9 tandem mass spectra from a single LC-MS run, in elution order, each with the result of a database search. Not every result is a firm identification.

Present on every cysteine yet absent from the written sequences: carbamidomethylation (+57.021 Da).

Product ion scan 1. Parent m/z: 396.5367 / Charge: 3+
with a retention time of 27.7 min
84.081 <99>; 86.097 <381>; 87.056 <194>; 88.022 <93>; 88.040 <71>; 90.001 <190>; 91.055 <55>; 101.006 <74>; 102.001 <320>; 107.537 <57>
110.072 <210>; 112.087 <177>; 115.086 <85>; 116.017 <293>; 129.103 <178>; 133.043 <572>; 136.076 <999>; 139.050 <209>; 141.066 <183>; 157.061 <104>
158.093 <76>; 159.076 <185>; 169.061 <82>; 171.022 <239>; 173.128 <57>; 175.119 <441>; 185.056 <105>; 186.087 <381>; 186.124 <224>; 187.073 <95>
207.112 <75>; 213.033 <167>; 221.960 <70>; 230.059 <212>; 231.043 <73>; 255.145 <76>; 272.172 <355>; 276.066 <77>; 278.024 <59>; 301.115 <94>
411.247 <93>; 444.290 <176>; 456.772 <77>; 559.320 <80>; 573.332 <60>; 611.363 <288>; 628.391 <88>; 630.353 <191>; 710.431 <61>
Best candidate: unassigned
Precursor neutral mass: 1186.588 Da

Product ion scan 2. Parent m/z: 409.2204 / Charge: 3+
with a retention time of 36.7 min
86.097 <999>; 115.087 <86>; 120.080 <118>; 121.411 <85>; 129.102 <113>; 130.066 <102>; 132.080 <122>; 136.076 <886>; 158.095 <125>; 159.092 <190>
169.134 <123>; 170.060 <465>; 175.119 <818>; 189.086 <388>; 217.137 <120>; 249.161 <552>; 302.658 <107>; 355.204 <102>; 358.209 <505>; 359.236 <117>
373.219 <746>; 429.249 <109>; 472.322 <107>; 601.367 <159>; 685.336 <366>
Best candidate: not identified
Precursor neutral mass: 1224.639 Da

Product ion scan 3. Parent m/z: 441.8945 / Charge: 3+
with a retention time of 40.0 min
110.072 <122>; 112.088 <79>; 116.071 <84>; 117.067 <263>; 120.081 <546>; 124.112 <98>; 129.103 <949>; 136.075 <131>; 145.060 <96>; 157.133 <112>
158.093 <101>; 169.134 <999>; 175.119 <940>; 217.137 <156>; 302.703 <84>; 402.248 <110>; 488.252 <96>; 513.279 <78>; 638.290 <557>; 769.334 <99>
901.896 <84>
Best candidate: no peptide assigned
Precursor neutral mass: 1322.662 Da

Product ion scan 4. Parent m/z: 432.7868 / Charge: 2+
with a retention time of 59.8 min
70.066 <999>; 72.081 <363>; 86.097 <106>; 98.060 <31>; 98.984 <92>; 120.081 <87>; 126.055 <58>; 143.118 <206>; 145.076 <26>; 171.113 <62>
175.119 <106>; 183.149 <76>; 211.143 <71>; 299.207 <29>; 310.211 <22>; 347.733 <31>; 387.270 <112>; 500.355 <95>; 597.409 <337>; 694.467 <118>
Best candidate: VAPPLVIR
P(correct): 85%
Alternatives: none of these, probability 15%
Modifications: none; Backbone bonds with an ion: 5 of 7; Precursor neutral mass: 863.559 Da
Identified fragments:
imm. P: 70.066
imm. V: 72.081
y5+: 597.409
a2+: 143.118
y6+: 694.467
y3+: 387.270
imm. L/I: 86.097
y1+: 175.119
y4+: 500.355
int PL-CO: 183.149
int PL: 211.143
b2+: 171.113
y6++: 347.733
y5++: 299.207
int PLV: 310.211

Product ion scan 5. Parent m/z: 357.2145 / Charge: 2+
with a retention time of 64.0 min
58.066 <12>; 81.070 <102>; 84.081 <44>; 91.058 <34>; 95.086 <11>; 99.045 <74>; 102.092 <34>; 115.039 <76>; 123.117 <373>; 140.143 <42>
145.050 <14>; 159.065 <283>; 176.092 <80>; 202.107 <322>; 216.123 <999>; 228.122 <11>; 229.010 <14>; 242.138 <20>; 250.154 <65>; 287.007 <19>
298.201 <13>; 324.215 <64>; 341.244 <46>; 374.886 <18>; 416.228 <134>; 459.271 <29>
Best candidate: unknown
Precursor neutral mass: 712.414 Da

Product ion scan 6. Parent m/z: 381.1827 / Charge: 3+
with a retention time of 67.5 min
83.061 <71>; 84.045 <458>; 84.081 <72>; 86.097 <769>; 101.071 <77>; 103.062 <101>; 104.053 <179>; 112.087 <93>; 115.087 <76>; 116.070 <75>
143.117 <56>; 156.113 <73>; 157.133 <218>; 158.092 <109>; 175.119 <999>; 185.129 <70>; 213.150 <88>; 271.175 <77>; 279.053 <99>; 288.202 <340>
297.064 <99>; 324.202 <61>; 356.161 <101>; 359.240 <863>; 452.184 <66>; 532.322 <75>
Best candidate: no peptide assigned
Precursor neutral mass: 1140.526 Da

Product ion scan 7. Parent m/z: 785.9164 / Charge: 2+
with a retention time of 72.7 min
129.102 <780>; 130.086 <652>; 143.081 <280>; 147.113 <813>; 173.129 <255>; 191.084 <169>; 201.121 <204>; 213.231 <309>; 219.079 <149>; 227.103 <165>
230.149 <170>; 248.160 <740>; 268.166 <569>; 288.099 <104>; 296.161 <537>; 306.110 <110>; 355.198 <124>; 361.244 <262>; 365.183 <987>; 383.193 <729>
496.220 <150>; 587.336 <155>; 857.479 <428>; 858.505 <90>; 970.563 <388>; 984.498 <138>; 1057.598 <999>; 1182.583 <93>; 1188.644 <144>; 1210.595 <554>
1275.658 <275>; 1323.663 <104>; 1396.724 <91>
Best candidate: [-17.0265]-QAISMSINRPEITK
P(correct): 99%
Modifications: cyclisation to pyroglutamate on the N-terminus; Backbone bonds with an ion: 9 of 13; Precursor neutral mass: 1569.818 Da
Identified fragments:
y9+: 1057.598
b4-H2O+: 365.183
y1+: 147.113
y1-H2O+: 129.102
y2+: 248.160
b4+: 383.193
y1-NH3+: 130.086
a3+: 268.166
b11+: 1210.595
b3+: 296.161
y7+: 857.479
y8+: 970.563
y11+: 1275.658
y3+: 361.244
int IS-CO: 173.129
int IS: 201.121
y2-H2O+: 230.149
int SM-CO: 191.084
int PE: 227.103
y5+: 587.336
b5-H2O+: 496.220
int SM: 219.079
y10+: 1188.644
b9+: 984.498
a4+: 355.198
int SMS: 306.110
int SMS-H2O: 288.099
b12+: 1323.663

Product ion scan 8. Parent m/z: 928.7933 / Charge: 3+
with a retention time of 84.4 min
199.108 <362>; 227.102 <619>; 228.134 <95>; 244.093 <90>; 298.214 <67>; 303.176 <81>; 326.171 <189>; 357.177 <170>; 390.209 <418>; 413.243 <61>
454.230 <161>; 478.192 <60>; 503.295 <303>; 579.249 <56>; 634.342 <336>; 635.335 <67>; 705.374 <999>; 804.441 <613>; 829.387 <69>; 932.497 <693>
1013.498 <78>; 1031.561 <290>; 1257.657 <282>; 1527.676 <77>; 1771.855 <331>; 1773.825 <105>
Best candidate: AIIDQYATHPGDTGSPEVQVAMLSQR
P(correct): 90%
Modifications: none; Backbone bonds with an ion: 12 of 25; Precursor neutral mass: 2783.358 Da
Identified fragments:
y6+: 705.374
y8+: 932.497
int PE: 227.102
y7+: 804.441
y3+: 390.209
int PE-CO: 199.108
y5+: 634.342
y17+: 1771.855
y4+: 503.295
y9+: 1031.561
y11+: 1257.657
int PEV: 326.171
int IDQ: 357.177
int PEVQ: 454.230
int VQ: 228.134
int DQ: 244.093
y2+: 303.176
b9+: 1013.498
y16-NH3++: 829.387
b3+: 298.214
b4+: 413.243
int DQYA: 478.192

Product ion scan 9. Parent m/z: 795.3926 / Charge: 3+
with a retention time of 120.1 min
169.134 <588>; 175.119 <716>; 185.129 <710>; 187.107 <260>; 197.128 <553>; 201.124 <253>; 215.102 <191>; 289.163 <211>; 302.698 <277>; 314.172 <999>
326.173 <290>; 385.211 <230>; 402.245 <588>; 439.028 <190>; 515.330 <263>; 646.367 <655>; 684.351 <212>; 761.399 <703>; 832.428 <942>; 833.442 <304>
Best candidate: LAEIAADPVEVDDDVADMIINR
P(correct): 90%
Modifications: none; Backbone bonds with an ion: 10 of 21; Precursor neutral mass: 2383.156 Da
Identified fragments:
b3+: 314.172
y7+: 832.428
y1+: 175.119
b2+: 185.129
y6+: 761.399
y5+: 646.367
int PV-CO: 169.134
y3+: 402.245
int PV: 197.128
int PVE: 326.173
y4+: 515.330
int VD-CO: 187.107
int AEIA: 385.211
b7+: 684.351
y2+: 289.163
int VD: 215.102

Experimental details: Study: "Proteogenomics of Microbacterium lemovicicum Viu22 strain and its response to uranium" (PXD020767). Organism(s): Microbacterium sp. LEw-1055. Recorded for this sample: strain: Viu22. Digestion enzyme: trypsin. MS instrument: Q Exactive HF.